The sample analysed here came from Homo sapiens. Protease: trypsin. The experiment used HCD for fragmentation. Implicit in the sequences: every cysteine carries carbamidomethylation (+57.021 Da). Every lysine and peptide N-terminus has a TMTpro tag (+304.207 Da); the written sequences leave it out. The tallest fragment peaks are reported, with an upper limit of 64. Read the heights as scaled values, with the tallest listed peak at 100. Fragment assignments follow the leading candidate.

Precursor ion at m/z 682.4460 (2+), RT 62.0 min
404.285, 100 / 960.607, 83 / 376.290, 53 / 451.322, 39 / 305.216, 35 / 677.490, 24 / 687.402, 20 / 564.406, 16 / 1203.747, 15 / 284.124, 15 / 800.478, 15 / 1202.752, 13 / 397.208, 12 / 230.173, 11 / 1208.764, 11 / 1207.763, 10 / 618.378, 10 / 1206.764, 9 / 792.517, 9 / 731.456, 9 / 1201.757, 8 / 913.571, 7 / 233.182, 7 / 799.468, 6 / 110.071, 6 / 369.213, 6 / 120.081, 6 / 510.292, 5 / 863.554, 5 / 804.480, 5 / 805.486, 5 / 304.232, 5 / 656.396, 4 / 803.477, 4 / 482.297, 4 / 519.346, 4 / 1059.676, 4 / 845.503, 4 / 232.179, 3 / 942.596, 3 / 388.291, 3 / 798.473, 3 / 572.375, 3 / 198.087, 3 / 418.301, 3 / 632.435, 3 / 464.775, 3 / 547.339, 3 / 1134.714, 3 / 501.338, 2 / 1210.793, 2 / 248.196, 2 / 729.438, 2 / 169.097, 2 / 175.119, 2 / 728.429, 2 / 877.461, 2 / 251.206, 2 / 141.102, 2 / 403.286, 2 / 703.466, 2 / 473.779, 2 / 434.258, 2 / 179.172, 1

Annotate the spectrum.
b1+ at 404.285 | y6+ at 960.607 | a1+ at 376.290 | y1+ at 451.322 | tag ion at 305.216 | y3+ at 677.490 | b4+ at 687.402 | y2+ at 564.406 | int(PAD) at 284.124 | int(PADL) at 397.208 | y4+ at 792.517 | b6+ at 913.571 | int(PADLL) at 510.292 | y5+ at 863.554 | y6-H2O+ at 942.596 | b3+ at 572.375 | b2+ at 501.338 | int(PA) at 169.097 | int(PA-CO) at 141.102

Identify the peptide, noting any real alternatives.
VPADLLK (99%)

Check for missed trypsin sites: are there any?
Missed cleavages: none.

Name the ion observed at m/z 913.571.
m/z 913.571 is due to b6+, that is, the first 6 residues (VPADLL), charge 1+.

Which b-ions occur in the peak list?
b1, b2, b3, b4 and b6.